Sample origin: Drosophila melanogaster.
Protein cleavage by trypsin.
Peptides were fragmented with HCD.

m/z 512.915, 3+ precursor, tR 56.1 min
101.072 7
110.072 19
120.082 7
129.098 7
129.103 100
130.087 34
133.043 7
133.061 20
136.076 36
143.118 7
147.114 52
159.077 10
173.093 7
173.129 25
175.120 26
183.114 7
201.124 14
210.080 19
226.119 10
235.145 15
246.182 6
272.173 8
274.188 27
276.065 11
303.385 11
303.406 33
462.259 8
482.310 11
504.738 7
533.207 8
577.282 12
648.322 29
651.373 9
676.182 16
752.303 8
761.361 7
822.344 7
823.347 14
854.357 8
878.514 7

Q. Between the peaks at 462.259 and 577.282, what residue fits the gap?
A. The separation is 115.023, consistent with aspartate (D) at residue mass 115.027.

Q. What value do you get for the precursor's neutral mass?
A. From (m/z − 1.00728) × 3 we get 1535.723 Da.

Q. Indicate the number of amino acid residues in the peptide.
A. Length: 13 residues.

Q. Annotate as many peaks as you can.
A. y1 (147.114) | y2 (246.182) | y4 (462.259) | y5 (577.282) | y6 (648.322) | b2 (276.065) | b4 (533.207) | y1-H2O (129.103) | y1-NH3 (130.087) | Imm-C(cam) (133.043)

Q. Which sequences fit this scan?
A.
1. DC[Carbamidomethyl]KELDKADESVK	99%